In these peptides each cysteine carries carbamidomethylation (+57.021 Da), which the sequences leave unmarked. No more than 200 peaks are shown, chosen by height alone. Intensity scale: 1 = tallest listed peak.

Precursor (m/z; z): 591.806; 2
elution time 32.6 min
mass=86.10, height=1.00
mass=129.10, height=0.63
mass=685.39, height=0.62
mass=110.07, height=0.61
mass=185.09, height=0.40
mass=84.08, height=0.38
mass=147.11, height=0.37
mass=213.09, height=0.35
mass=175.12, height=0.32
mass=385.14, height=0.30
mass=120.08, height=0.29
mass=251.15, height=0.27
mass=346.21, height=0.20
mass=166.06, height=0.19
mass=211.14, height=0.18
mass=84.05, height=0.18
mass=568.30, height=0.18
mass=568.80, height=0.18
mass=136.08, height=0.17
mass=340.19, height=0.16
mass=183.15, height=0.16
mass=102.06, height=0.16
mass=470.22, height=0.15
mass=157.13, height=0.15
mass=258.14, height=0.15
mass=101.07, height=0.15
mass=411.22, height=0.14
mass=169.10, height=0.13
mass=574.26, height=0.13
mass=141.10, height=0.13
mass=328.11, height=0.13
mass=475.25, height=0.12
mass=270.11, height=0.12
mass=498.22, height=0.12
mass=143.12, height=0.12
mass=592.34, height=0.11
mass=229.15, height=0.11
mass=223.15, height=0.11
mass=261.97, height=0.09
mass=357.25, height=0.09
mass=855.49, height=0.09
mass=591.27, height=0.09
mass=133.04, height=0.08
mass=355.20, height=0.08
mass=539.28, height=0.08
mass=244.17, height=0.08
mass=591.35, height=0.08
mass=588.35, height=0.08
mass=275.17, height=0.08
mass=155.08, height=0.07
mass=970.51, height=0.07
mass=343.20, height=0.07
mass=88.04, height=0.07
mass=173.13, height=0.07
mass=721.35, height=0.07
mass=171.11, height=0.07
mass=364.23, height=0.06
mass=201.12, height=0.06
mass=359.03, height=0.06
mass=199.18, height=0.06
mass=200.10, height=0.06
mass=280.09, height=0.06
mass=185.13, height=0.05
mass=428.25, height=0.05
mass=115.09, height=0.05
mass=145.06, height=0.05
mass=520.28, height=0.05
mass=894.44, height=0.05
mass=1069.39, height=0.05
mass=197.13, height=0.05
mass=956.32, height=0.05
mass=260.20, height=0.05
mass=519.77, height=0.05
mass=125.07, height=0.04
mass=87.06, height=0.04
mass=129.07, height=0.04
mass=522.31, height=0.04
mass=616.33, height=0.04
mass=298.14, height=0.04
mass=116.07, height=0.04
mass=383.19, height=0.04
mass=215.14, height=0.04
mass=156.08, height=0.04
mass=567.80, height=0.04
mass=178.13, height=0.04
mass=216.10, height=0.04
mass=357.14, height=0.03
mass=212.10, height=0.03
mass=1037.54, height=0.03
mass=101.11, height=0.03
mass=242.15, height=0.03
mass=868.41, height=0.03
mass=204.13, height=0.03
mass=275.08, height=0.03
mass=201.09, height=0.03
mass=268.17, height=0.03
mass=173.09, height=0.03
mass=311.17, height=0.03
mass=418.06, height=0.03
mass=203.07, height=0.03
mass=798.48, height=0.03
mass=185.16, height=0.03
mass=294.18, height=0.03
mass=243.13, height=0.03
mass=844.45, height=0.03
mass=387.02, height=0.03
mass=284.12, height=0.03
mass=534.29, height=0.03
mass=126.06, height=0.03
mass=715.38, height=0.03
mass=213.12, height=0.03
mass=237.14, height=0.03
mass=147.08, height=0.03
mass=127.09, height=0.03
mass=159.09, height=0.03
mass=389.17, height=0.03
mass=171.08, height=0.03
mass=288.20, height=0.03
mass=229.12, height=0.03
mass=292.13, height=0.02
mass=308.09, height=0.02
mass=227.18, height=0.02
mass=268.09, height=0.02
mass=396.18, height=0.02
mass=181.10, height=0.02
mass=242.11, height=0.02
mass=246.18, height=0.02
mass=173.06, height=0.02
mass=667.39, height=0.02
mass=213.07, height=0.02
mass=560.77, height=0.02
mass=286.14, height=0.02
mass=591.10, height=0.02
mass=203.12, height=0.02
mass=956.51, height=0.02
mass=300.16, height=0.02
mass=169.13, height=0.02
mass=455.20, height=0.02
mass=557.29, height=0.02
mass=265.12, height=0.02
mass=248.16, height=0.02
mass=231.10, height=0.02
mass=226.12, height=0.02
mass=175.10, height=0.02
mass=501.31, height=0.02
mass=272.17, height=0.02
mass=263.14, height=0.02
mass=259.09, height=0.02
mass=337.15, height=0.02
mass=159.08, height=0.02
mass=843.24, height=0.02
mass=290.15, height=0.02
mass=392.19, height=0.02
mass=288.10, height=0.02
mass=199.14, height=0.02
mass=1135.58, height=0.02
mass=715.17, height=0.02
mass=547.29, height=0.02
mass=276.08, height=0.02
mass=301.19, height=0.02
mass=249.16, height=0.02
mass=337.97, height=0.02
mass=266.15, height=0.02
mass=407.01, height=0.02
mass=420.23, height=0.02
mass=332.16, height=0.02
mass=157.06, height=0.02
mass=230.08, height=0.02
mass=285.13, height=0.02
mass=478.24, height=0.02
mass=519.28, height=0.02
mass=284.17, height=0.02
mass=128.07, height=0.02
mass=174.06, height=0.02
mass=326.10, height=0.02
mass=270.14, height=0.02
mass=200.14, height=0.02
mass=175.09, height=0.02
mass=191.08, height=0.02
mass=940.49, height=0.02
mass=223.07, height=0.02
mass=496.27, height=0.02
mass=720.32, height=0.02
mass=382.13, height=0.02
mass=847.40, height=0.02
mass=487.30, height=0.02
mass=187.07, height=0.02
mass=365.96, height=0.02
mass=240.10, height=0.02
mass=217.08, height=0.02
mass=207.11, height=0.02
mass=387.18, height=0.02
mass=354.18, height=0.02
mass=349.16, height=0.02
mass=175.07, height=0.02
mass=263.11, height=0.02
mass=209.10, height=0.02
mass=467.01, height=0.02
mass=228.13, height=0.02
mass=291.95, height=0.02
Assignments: imm. E-H2O at 84.05 | imm. K-NH3 at 84.08 | imm. L/I at 86.10 | a1 at 88.04 | imm. Q at 101.07 | imm. K at 101.11 | imm. E at 102.06 | y1-H2O at 129.10 | y1 at 147.11 | a2 at 185.09 | b2 at 213.09 | y2-NH3 at 258.14 | int GLP at 268.17 | int PN(deam)G at 270.11 | y2 at 275.17 | int N(deam)GL at 286.14 | b3 at 328.11 | int PLE at 340.19 | y6 2+ at 343.20 | y3 at 346.21 | a4 at 357.14 | int PN(deam)GL at 383.19 | b4 at 385.14 | int PLEA at 411.22 | y8 2+ at 428.25 | a5 at 470.22 | y4 at 475.25 | b5 at 498.22 | y10 2+ at 534.29 | int PLEAQ at 539.28 | y6 at 685.39 | y7 at 798.48 | y8 at 855.49 | y9 at 970.51
Sequence: DPN(deam)GLPLEAQK (confident)
Chemical formula: C51H83N13O19
Calculated mass: 1181.5928 Da
Share of listed intensity explained: 44%
Bonds covered: 9 of 10
Observed mass: 1181.597 Da

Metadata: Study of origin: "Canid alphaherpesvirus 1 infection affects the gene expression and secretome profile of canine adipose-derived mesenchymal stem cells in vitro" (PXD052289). The specimen is from Canis lupus familiaris. Experimental condition: material: secretome (conditioned medium) of adipose-derived mesenchymal stem cells; medium: DMEM low glucose. The protease here was trypsin. Instrument of acquisition: Q Exactive Plus.